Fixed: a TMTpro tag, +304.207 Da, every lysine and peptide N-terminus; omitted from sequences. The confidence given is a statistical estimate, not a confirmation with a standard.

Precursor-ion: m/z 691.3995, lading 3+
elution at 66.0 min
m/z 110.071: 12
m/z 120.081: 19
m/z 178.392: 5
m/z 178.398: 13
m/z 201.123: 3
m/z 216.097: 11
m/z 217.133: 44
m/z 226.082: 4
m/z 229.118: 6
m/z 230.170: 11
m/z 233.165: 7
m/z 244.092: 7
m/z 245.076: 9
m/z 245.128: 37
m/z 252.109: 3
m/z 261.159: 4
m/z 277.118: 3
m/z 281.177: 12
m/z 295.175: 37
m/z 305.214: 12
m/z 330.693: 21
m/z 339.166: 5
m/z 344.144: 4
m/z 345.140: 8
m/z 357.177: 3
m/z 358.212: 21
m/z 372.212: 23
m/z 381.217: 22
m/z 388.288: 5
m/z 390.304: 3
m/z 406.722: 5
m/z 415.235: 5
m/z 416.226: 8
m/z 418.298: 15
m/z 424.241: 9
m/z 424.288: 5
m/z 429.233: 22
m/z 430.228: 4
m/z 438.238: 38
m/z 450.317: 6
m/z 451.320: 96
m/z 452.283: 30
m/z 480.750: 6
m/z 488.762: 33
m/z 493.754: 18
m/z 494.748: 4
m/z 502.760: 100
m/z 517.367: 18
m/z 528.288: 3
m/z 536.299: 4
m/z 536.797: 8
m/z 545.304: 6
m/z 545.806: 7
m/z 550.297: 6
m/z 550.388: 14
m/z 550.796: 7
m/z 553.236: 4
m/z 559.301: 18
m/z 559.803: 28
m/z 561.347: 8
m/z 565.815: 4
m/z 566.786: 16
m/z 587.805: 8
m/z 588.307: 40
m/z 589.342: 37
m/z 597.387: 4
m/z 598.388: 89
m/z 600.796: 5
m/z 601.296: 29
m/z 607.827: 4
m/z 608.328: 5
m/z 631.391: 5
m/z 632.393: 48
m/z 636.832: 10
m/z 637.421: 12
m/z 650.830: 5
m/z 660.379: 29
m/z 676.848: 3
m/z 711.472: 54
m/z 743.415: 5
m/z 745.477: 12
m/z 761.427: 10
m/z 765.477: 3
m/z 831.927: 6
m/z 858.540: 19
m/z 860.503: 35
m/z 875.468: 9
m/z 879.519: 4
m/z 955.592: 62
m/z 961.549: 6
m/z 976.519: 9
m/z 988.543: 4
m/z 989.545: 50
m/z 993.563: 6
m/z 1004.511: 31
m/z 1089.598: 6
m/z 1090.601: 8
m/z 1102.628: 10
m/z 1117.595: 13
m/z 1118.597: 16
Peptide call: FHATNELPFLFK (very strong, 99%)
Mods: only the fixed ones; Molecular formula: C88[13C]14H152N18[15N]4O23; Calculated mass: 2071.1752 Da; Explained intensity: 64%; Bonds covered: 11 of 11
Explained peaks: 502.760 (b6^2), 451.320 (y1), 598.388 (y2), 955.592 (y5), 711.472 (y3), 217.133 (int PF-CO), 438.238 (b5^2), 245.128 (int PF), 589.342 (b2), 295.175 (b2^2), 1004.511 (b6), 452.283 (b1), 660.379 (b3), 372.212 (b4-H2O^2), 381.217 (b4^2), 429.233 (b5-H2O^2), 358.212 (int LPF), 330.693 (b3^2), 858.540 (y4), 120.081 (imm. F), 559.301 (b7^2), 493.754 (b6-H2O^2), 1118.597 (b7 M+1), 1117.595 (b7), 305.214 (whole tag), 110.071 (imm. H), 216.097 (int TN), 761.427 (b4), 875.468 (b5), 976.519 (a6), 345.140 (int TNE), 561.347 (a2), 1090.601 (a7 M+1), 244.092 (int NE), 550.796 (b7-H2O^2 M+1), 233.165 (int FL-CO), 550.297 (b7-H2O^2), 1089.598 (a7), 424.288 (a1), 608.328 (b8^2 M+1), 339.166 (int NEL-H2O), 743.415 (b4-H2O), 226.082 (int NE-H2O), 607.827 (b8^2), 261.159 (int FL), 357.177 (int NEL)

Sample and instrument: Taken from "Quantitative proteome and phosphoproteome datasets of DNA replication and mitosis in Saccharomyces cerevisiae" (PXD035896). Material from Saccharomyces cerevisiae was analysed. Experimental condition: strain: W303; material: cells; genotype: wild type; medium: YEPD (yeast extract, peptone, glucose); method: TMT isobaric labelling. Proteins were subjected to digestion with trypsin. Fragmented using HCD.